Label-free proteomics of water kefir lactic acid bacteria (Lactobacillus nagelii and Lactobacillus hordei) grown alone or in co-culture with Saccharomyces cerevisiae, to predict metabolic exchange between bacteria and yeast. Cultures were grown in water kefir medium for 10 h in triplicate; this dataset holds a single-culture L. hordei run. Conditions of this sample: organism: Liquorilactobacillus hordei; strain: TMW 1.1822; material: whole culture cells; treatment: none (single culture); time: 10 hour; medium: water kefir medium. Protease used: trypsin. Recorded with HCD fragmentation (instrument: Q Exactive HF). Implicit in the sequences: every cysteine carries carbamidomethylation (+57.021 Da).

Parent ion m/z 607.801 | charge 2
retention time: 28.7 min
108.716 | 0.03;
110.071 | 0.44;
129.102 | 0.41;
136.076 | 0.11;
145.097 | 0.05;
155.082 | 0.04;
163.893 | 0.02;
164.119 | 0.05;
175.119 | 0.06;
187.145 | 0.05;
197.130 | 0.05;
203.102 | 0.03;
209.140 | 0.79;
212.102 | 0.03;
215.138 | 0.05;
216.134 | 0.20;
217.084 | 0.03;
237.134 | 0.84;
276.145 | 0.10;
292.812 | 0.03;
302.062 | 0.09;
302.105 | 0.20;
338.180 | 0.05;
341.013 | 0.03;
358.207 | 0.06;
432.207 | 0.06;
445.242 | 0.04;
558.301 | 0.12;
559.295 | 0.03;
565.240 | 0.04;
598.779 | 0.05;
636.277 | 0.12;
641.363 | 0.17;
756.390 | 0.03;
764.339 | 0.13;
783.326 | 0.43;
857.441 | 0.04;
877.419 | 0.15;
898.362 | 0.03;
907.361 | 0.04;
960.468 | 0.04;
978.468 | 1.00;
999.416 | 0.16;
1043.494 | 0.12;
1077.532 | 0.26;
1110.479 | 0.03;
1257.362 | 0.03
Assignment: HVTIQAECTR (secure)
Mods: only the fixed ones | Matched intensity: 58% | From protein: Cation transporter (BSQ49_00590, A0A3S6QMK6) | Position in protein: 274-283 | Protein's organism: Liquorilactobacillus hordei | Precursor neutral mass: 1213.587 Da | Order not shown by the fragments: E7-T9
Explained peaks: {"110.07": "Imm-H", "175.12": "y1", "187.15": "TI-CO internal", "197.13": "TI-H2O internal", "209.14": "a2", "215.14": "TI internal", "237.13": "b2", "338.18": "b3", "565.24": "y4", "636.28": "y5", "764.34": "y6", "877.42": "y7", "978.47": "y8", "1077.53": "y9"}